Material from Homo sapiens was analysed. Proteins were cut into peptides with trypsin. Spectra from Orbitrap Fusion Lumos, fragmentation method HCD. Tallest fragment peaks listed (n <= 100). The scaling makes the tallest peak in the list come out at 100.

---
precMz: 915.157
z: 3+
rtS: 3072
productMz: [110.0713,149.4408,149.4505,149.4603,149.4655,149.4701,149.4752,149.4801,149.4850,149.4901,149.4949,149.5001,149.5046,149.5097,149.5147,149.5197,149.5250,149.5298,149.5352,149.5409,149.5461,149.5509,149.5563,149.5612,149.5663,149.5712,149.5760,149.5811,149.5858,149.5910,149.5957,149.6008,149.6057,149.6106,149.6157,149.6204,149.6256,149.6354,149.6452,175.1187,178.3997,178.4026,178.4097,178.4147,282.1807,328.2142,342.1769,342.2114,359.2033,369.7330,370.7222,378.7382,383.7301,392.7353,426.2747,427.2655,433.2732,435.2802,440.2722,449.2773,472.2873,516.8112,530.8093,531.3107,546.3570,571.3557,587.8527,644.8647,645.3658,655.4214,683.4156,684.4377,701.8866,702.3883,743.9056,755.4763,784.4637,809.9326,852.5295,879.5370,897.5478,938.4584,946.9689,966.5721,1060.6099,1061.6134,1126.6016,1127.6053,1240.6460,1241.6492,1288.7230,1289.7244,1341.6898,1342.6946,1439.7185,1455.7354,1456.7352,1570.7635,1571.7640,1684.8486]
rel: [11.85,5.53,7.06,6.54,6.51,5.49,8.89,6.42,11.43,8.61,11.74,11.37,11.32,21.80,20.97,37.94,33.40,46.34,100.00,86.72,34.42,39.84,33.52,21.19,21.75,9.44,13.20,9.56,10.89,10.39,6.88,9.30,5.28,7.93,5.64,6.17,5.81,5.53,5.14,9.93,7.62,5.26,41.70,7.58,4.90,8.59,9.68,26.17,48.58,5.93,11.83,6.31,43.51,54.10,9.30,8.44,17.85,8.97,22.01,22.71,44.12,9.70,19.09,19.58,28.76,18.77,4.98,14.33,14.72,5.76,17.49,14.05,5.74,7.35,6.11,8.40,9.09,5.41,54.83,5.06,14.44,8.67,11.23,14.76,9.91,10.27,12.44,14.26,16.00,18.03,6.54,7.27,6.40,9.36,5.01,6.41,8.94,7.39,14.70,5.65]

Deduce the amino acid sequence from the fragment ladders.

At charge 3+, a precursor m/z of 915.157 gives a neutral mass of 2742.449 Da.

y ladder from the C-terminus, baseline water + proton = 19.018:
y1 175.1187: +156.1009 = R
y3 359.2033: +184.0846 = possibly P + S
y4 472.2873: +113.0840 = L/I
y5 571.3557: +99.0684 = V
y6 684.4377: +113.0820 = L/I
y7 755.4763: +71.0386 = A
y8 852.5295: +97.0532 = P
y9 966.5721: +114.0426 = N
y10 1126.6016: +160.0295 = C(+57.02)
y11 1240.6460: +114.0444 = N
y12 1341.6898: +101.0438 = T
y13 1455.7354: +114.0456 = N
y14 1570.7635: +115.0281 = D
The whole peptide (MH+) lies 1172.69 above the last y ion, matching a gap, not read here

With a proton (1.007) as the starting point, the b ladder from the N-terminus reads:
b1 433.2732: +432.2659 = Q with the terminal +304.21
b2 546.3570: +113.0838 = L/I
b3 683.4156: +137.0586 = H
b4 784.4637: +101.0481 = T
b5 897.5478: +113.0841 = L/I
b6 1060.6099: +163.0621 = Y
b8 1288.7230: +228.1131 = possibly D + L/I, or E + V, or M + P

b 1060.6099 plus y 1570.7635 differs from the neutral mass plus two protons by 113.09 = L/I

Combined: [TMTpro]-QLHTLYLDNTNC[Carbamidomethyl]NPALVL[184.0846 Da]R. These steps give only the mass of each gap. Any L could be I.

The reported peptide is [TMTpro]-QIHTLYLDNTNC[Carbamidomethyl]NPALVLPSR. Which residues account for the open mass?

184.0846 Da is PS, whose residues add up to 184.085.
Its calculated mass is 2742.445 Da, and the precursor gives 2742.449.

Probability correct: 99%
Interpreted peaks: 175.1187 y1 +R, 359.2033 y3 +PS, 472.2873 y4 +L, 571.3557 y5 +V, 684.4377 y6 +L, 755.4763 y7 +A, 852.5295 y8 +P, 966.5721 y9 +N, 1126.6016 y10 +C[Carbamidomethyl], 1240.6460 y11 +N, 1341.6898 y12 +T, 1455.7354 y13 +N, 1570.7635 y14 +D, 433.2732 b1 +[TMTpro]-Q, 546.3570 b2 +I, 683.4156 b3 +H, 342.2114 b3++, 784.4637 b4 +T, 392.7353 b4++, 897.5478 b5 +L, 449.2773 b5++, 1060.6099 b6 +Y, 530.8093 b6++, 1288.7230 b8 +LD, 644.8647 b8++, 701.8866 b9++ +N, 1241.6492 b19++, 342.1769 y3-NH3, 369.7330 y7-NH3++, 383.7301 b4-H2O++, 879.5370 b5-H2O, 440.2722 b5-H2O++, 655.4214 a3, 282.1807 int PAL, 110.0713 Imm-H, 531.3107 b6++ isotope, 645.3658 b8++ isotope, 702.3883 b9++ isotope, 1061.6134 b6 isotope, 1127.6053 y10 isotope, 1289.7244 b8 isotope, 1342.6946 y12 isotope, 1456.7352 y13 isotope